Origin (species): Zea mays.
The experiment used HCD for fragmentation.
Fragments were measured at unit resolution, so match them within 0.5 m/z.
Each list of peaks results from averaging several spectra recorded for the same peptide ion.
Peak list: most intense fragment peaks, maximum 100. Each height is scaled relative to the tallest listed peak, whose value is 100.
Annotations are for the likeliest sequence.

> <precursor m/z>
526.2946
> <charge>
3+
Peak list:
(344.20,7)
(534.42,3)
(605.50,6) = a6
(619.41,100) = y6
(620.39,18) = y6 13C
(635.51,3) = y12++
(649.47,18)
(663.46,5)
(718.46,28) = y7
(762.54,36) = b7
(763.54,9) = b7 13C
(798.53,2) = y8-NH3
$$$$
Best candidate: GHIVILEPVSGQAEK
Confidence: 90%
PTMs: none; Formula: C70H117N19O22; Theoretical neutral mass: 1575.8621 Da; Stretches of unproven order: G1-I3, V4-E7, S10-K15